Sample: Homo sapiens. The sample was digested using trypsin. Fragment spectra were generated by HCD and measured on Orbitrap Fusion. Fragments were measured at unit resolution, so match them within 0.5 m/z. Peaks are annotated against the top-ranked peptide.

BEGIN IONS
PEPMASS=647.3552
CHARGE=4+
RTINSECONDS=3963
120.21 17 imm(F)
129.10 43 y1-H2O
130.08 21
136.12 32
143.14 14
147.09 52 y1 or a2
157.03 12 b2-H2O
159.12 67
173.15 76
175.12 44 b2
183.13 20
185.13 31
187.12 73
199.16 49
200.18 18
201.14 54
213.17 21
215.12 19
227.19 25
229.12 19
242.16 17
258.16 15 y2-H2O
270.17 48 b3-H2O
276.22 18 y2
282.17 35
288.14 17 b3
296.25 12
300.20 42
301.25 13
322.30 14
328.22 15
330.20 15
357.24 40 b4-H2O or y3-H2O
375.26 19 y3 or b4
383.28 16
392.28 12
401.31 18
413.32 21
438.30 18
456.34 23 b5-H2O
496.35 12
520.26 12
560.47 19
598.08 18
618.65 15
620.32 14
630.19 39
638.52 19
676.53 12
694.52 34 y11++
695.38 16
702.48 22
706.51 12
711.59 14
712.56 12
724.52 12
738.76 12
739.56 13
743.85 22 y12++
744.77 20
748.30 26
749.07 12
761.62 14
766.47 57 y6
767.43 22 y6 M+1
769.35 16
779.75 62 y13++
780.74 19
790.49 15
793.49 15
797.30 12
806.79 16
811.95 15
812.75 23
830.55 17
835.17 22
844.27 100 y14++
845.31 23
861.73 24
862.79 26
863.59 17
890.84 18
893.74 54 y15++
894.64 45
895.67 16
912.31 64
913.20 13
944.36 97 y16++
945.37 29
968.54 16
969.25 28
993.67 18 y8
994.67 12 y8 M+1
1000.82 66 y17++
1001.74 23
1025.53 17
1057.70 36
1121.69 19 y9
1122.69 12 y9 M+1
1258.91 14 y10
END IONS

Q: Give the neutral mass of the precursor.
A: Using (m/z − 1.00728) × 4, the mass is 2585.392 Da.

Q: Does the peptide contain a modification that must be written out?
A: Yes; oxidation on M19.

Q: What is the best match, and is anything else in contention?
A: SSISVILTVEAVEHQVKPM[Oxidation]FVEK
Confidence in the match: 0.99

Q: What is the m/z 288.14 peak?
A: m/z 288.14, ion b3, the first 3 residues (SSI), charge 1+.

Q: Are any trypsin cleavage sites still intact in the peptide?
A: None present.

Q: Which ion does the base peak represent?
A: The peak at m/z 844.27 belongs to y14++, i.e. the last 14 residues (EAVEHQVKPMFVEK), charge 2+.

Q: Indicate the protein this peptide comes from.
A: Titin (TTN, Q8WZ42), residues 1539 to 1561.